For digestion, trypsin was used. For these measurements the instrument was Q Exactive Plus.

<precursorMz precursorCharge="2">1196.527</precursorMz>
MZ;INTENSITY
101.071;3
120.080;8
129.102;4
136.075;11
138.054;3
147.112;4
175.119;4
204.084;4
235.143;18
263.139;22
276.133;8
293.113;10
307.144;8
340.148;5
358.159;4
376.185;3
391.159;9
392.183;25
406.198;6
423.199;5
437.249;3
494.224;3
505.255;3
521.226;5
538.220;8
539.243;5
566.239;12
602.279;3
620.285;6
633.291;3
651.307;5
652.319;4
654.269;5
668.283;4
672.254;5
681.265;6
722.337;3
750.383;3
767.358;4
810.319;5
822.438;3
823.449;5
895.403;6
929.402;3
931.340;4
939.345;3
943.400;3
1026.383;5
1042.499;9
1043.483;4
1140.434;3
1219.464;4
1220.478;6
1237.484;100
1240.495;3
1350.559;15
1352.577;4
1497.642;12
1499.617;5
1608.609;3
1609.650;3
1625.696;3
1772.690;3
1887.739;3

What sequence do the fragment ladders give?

Precursor at m/z 1196.527 and 2+, hence neutral mass 2391.039 Da.

The y series is read from the C-terminus and starts from water plus a proton (19.018):
y1 147.112: +128.094 = K
y2 307.144: +160.032 = C(+57.02)
y4 566.239: +259.095 = a gap that fits C(+57.02) + V, or M + Q (order open)
y5 681.265: +115.026 = D
y6 810.319: +129.054 = E
y7 939.345: +129.026 = E
y8 1026.383: +87.038 = S
y9 1140.434: +114.051 = N
y10 1237.484: +97.050 = P
y11 1350.559: +113.075 = L/I
y12 1497.642: +147.083 = F
y13 1625.696: +128.054 = Q
What remains between the final y ion and the whole peptide (MH+)? 766.35 = residues not identified by this step

Take a proton (1.007) as the start and read the b series from the N-terminus:
b2 263.139: +262.132 = a gap that fits V + Y (order open)
b3 392.183: +129.044 = E
b5 620.285: +228.102 = a gap that fits D + L/I, or E + V, or M + P, or N + N (order open)
b6 767.358: +147.073 = F
b7 895.403: +128.045 = Q

That gives {262.132}E{228.102}FQFLPNSEED{259.095}C(cam)K; these steps do not settle the rest. Leu and Ile weigh the same, so both are written L.

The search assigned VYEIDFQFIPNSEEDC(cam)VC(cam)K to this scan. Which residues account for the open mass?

262.132 Da is VY, whose residues add up to 262.132.
228.102 Da is ID, whose residues add up to 228.111.
259.095 Da is C(cam)V, whose residues add up to 259.099.
The peptide's calculated mass is 2391.040 Da.

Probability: 0.99
Annotated peaks:
147.112  y1
307.144  y2
566.239  y4
681.265  y5
810.319  y6
939.345  y7
1026.383  y8
1140.434  y9
1237.484  y10
1350.559  y11
1497.642  y12
1625.696  y13
263.139  b2
392.183  b3
620.285  b5
767.358  b6
895.403  b7
1042.499  b8
129.102  y1-H2O
1219.464  y10-H2O
1220.478  y10-NH3
602.279  b5-H2O
235.143  a2
276.133  internal FQ
293.113  internal YE
340.148  internal EID-H2O
358.159  internal EID
376.185  internal IDF
391.159  internal DFQ
406.198  internal YEI
423.199  internal FQF
521.226  internal YEID
101.071  imm(Q)
120.080  imm(F)
136.075  imm(Y)